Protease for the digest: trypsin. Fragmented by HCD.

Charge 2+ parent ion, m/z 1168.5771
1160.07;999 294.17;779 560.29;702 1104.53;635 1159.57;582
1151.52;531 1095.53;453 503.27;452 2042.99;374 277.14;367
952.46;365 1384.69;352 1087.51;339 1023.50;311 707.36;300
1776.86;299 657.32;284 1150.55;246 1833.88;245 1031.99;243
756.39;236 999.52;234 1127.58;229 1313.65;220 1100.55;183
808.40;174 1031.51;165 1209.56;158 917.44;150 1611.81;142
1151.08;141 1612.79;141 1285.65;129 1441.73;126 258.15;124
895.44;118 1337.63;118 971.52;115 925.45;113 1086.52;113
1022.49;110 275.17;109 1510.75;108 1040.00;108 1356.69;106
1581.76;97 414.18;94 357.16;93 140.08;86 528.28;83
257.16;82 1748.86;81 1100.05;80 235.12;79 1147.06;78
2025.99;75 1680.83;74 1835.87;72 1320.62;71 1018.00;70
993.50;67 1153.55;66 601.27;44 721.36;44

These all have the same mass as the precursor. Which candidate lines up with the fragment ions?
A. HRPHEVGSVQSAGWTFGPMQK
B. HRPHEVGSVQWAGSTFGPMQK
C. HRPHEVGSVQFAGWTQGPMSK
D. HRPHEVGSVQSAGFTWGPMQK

Best fit: B
Matched b and y fragment ions: 21 for A, 26 for B, 11 for C and 19 for D.

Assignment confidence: almost certain, 99%
Explained peaks: internal PH = 235.12, y2-H2O = 257.16, y2-NH3 = 258.15, y2 = 275.17, b2-NH3 = 277.14, b2 = 294.17, internal PMQ = 357.16, internal GPMQ = 414.18, y4 = 503.27, b4 = 528.28, y5 = 560.29, b5 = 657.32, y6 = 707.36, b13++ = 721.36, b6 = 756.39, y7 = 808.40, y8 = 895.44, b17++ = 917.44, y9 = 952.46, a9 = 971.52, b9 = 999.52, b19-H2O++ = 1022.49, y10 = 1023.50, b20-H2O++ = 1086.52, b20++ = 1095.53, y20++ = 1100.05, y20++ isotope = 1100.55, b10 = 1127.58, p-H2O++ = 1159.57, p-NH3++ = 1160.07, y11 = 1209.56, a11 = 1285.65, b11 = 1313.65, y12-NH3 = 1320.62, y12 = 1337.63, a12 = 1356.69, b12 = 1384.69, b13 = 1441.73, b14-H2O = 1510.75, b15-NH3 = 1612.79, a16 = 1748.86, b16 = 1776.86, b17 = 1833.88, y19 = 2042.99